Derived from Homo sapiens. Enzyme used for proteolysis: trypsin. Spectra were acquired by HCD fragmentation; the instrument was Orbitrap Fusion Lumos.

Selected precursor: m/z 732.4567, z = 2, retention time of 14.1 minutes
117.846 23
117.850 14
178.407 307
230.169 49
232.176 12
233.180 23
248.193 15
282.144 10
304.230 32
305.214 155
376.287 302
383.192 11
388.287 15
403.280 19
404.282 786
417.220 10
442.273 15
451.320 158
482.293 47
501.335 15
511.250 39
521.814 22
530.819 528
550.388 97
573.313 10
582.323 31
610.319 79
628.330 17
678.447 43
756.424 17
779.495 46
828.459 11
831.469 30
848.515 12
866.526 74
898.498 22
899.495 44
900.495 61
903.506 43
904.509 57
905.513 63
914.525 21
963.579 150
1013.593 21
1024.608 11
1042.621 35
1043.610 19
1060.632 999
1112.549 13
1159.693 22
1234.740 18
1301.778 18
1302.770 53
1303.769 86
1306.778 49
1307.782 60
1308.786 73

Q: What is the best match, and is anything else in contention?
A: [+304.2071]-VPPSTQVK[+304.2071] - high, 99%

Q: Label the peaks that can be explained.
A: 282.144 internal-PPS, 305.214 intact tag, 376.287 a1, 383.192 internal-PPST, 404.282 b1, 451.320 y1, 482.293 y6^2+, 501.335 b2, 511.250 internal-PPSTQ, 521.814 y7-H2O^2+, 530.819 y7^2+, 550.388 y2, 610.319 internal-PPSTQV, 678.447 y3, 779.495 y4, 848.515 y5-H2O, 866.526 y5, 914.525 b6, 963.579 y6, 1013.593 b7, 1042.621 y7-H2O, 1043.610 y7-NH3, 1060.632 y7

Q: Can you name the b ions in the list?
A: b1, b2, b6 and b7.

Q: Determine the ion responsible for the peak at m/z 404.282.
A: The peak at m/z 404.282 belongs to b1, i.e. the first residue (V), charge 1+.

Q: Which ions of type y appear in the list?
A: y1, y2, y3, y4, y5, y6 and y7.